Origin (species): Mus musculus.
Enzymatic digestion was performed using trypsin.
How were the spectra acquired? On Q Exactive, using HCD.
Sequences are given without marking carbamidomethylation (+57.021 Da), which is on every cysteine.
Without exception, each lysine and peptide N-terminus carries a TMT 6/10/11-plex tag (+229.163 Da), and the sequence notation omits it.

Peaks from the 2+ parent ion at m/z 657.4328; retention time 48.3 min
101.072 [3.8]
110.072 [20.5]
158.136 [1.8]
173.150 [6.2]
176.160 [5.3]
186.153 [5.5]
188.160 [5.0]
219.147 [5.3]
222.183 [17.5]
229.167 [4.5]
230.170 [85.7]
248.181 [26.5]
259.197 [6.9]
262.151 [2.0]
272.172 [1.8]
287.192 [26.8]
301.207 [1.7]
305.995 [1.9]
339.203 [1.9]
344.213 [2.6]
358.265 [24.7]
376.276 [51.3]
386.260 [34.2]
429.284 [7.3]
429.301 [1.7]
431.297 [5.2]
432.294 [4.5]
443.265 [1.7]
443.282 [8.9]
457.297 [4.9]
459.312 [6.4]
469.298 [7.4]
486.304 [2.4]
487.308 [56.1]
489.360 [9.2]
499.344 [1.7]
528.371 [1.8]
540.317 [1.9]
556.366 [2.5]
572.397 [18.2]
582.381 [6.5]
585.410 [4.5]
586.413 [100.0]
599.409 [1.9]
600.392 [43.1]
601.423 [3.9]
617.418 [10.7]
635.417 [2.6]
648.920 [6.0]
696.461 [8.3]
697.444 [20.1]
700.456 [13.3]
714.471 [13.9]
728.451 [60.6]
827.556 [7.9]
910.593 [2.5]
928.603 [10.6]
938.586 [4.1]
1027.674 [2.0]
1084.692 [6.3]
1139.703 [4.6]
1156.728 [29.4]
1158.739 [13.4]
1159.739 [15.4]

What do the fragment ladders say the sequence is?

Neutral mass 1312.851 Da (precursor m/z 657.4328, 2+).

Starting from water plus a proton (19.018), the y series reads from the C-terminus:
y1 376.276: +357.258 = K(+229.16)
y2 489.360: +113.084 = L/I
y3 586.413: +97.053 = P
y4 714.471: +128.058 = Q
y5 827.556: +113.085 = L/I
y6 928.603: +101.047 = T
y7 1027.674: +99.071 = V
Mass difference, last y ion to MH+: 286.18 = G with the terminal +229.16

b ladder, starting at 1.007 for a proton, read from the N-terminus:
b1 287.192: +286.185 = G with the terminal +229.16
b2 386.260: +99.068 = V
b3 487.308: +101.048 = T
b4 600.392: +113.084 = L/I
b5 728.451: +128.059 = Q
b7 938.586: +210.135 = a mass that would fit L/I + P
From the final b ion to the full peptide (MH+, water subtracted): 357.26 = K(+229.16)

Match = GVTIQPLK, mass (calc.) = 1312.848 Da. Note that the steps do not separate L from I.

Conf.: very strong, 99%
Fragment ions: y3 at 586.413; intact tag at 230.170; b5 at 728.451; b3 at 487.308; y1 at 376.276; b4 at 600.392; b2 at 386.260; b1 at 287.192; a2 at 358.265; y4-NH3 at 697.444; a4 at 572.397; y4 at 714.471; a5 at 700.456; y6 at 928.603; y2 at 489.360; y4-H2O at 696.461; y5 at 827.556; b3-H2O at 469.298; a1 at 259.197; b4-H2O at 582.381; a3 at 459.312; p-NH3++ at 648.920; b7 at 938.586; Imm-Q at 101.072; y6-H2O at 910.593; y7 at 1027.674; internal-IQP at 339.203